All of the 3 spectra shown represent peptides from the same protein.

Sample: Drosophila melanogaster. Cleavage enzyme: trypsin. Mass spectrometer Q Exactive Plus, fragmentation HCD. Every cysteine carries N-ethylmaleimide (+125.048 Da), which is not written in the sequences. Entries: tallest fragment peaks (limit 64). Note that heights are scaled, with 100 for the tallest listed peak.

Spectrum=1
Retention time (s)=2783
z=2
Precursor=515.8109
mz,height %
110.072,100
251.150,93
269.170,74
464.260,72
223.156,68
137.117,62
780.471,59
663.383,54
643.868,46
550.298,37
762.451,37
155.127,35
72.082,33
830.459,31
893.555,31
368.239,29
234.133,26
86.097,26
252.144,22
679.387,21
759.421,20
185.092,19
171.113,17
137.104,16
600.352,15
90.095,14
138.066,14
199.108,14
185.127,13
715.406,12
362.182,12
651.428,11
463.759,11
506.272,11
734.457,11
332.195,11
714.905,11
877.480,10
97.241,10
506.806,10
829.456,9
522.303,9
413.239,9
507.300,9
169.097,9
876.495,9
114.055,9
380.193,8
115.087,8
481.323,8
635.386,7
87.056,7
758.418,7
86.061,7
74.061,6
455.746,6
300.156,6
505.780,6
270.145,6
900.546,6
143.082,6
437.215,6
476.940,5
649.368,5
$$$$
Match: HLEGLIVNK[+8.0142]
Match confidence: near certain
Other contenders: none close
Interpreted peaks: immonium V at 72.082 | immonium L/I at 86.097 | immonium N at 87.056 | immonium H at 110.072 | y1-H2O at 137.117 | y1 at 155.127 | internal GL at 171.113 | a2 at 223.156 | b2 at 251.150 | y2-NH3 at 252.144 | y2 at 269.170 | internal LEG at 300.156 | b6 2+ at 332.195 | b3-H2O at 362.182 | y3 at 368.239 | b3 at 380.193 | internal LEGL at 413.239 | b4 at 437.215 | y4 at 481.323 | p-H2O 2+ at 506.806 | p-NH3 2+ at 507.300 | a5 at 522.303 | b5 at 550.298 | a6 at 635.386 | y6 at 651.428 | b6 at 663.383 | a7 at 734.457 | b7 at 762.451 | y7 at 780.471 | b8 at 876.495 | y8 at 893.555

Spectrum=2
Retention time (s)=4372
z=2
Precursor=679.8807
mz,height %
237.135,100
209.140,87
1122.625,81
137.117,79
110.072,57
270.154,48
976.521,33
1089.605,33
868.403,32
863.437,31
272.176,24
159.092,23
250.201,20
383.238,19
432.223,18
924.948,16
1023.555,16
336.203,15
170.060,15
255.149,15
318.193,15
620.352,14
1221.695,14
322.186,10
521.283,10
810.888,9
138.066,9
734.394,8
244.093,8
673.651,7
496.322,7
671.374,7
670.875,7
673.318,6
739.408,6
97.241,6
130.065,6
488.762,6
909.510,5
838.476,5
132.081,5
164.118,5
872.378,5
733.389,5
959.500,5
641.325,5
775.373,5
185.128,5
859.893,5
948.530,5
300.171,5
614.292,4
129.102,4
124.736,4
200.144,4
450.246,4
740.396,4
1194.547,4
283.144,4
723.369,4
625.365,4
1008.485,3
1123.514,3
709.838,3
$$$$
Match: HVVNAVNEILK[+8.0142]D
Match confidence: near certain
Other contenders: none close
Interpreted peaks: immonium H at 110.072 | a2 at 209.140 | b2 at 237.135 | internal NE at 244.093 | internal LK[+8.0142] at 250.201 | y2 at 270.154 | b3-H2O at 318.193 | b3 at 336.203 | y3 at 383.238 | b8 2+ at 432.223 | b4 at 450.246 | b9 2+ at 488.762 | y4 at 496.322 | b5 at 521.283 | b6 at 620.352 | y5 at 625.365 | p-H2O 2+ at 670.875 | p-H2O 2+ isotope at 671.374 | b7 at 734.394 | y6 at 739.408 | y7 at 838.476 | b8 at 863.437 | y8 at 909.510 | a9 at 948.530 | b9-NH3 at 959.500 | b9 at 976.521 | y9 at 1023.555 | b10 at 1089.605 | y10 at 1122.625 | y11 at 1221.695

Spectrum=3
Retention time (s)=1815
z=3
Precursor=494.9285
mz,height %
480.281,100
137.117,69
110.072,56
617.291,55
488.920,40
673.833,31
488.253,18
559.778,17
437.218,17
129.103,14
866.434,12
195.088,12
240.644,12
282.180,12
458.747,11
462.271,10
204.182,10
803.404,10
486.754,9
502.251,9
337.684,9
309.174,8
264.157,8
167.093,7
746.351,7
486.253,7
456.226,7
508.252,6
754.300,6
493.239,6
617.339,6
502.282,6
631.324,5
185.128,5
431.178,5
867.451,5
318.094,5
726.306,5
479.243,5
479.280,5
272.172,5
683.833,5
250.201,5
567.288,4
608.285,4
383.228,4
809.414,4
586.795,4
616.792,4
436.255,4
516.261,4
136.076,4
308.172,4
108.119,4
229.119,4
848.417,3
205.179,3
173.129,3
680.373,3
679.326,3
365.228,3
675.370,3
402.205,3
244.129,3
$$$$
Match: K[+8.0142]IDSDLEGHPTPR[+10.0083]
Match confidence: near certain
Other contenders: none close
Interpreted peaks: immonium H at 110.072 | internal GH-CO at 167.093 | y1 at 185.128 | internal GH at 195.088 | internal ID at 229.119 | y4 2+ at 240.644 | b2 at 250.201 | y2 at 282.180 | y5 2+ at 309.174 | internal DSD at 318.094 | y6 2+ at 337.684 | b3 at 365.228 | y3 at 383.228 | y7 2+ at 402.205 | internal IDSD at 431.178 | internal LEGH at 437.218 | y8 2+ at 458.747 | y4-H2O at 462.271 | y4 at 480.281 | p-H2O 3+ at 488.920 | b9 2+ at 502.251 | y9 2+ at 516.261 | y10 2+ at 559.778 | b5 at 567.288 | y11-H2O 2+ at 608.285 | y11 2+ at 617.291 | y5 at 617.339 | y12 2+ at 673.833 | b6 at 680.373 | y7 at 803.404 | b7 at 809.414 | b8-H2O at 848.417 | b8 at 866.434

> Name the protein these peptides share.
transketolase (Tkt, Q9VHN7).

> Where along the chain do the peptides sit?
KIDSDLEGHPTPR (101-113), HLEGLIVNK (274-282), HVVNAVNEILKD (615-626).

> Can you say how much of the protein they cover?
A total of 34 of 626 residues (5%).